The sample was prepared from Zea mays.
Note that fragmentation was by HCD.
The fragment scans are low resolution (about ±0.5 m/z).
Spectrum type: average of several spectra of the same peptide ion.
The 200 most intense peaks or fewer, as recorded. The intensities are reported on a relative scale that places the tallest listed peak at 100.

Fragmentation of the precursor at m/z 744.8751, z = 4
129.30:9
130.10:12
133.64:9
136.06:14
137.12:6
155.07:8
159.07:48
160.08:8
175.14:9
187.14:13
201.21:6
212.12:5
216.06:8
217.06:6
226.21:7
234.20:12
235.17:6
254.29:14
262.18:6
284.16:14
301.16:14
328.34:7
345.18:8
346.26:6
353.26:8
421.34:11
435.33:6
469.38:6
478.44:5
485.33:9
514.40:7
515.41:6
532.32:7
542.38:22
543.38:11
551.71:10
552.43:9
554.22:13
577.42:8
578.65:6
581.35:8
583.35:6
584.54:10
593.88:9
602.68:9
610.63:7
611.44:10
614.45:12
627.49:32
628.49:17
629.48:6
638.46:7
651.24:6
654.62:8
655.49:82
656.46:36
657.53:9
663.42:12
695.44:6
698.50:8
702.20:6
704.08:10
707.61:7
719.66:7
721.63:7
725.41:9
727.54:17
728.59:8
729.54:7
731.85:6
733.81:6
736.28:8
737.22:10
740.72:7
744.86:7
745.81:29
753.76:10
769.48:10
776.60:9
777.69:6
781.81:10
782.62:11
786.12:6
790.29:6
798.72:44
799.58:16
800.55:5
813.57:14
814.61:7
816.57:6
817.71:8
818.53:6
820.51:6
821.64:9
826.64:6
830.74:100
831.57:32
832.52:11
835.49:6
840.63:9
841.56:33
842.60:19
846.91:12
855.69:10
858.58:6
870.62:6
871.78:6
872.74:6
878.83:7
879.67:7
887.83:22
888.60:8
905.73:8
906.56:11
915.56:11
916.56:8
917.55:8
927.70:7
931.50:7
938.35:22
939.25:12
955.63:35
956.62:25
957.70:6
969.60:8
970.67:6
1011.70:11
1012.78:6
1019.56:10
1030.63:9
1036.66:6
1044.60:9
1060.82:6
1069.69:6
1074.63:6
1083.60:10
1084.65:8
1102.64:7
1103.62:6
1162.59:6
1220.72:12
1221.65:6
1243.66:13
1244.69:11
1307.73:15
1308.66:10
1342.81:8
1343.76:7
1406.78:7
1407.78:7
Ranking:
  RNLTGIWNFTNPGVVSHNEILEM[Oxidation]YR (prob. 99%)
Modifications: oxidation on M23
Calculated monoisotopic mass: 2975.4712 Da
Bond coverage: 16 of 24
Order not fixed by the main ion series: R1-G5, P12-G13, E22-Y24
Peak annotations: 830.74 [y(14)++] | 655.49 [b(6)] | 159.07 [Imm-W] | 656.46 [b(6) M+1] | 955.63 [b(8)] | 841.56 [b(7)] | 627.49 [a(6)] | 956.62 [b(8) M+1] | 938.35 [y(16)++] | 887.83 [y(15)++] | 542.38 [b(5)] | 842.60 [b(7) M+1] | 727.54 [y(5) or b(13)-H2O++] | 1307.73 [y(10)] | 813.57 [a(7)] | 1220.72 [y(9)] | 614.45 [y(4)] | 1011.70 [y(17)++] | 753.76 [y(12)++] | 1083.60 [y(8)] | 704.08 [y(11)++] | 1308.66 [y(10) M+1] | 602.68 [b(10)++] | 485.33 [y(3) or b(4)] | 821.64 [y(14)-H2O++] | 175.14 [y(1)] | 840.63 [y(6)] | 129.30 [a(1)] | 654.62 [y(10)++] | 969.60 [y(7)] | 1407.78 [y(11) M+1] | 1406.78 [y(11)] | 1102.64 [b(9)] | 638.46 [b(6)-NH3] | 328.34 [b(6)++] | 1221.65 [y(9) M+1] | 970.67 [y(7) M+1] | 786.12 [b(14)++] | 1103.62 [b(9) M+1]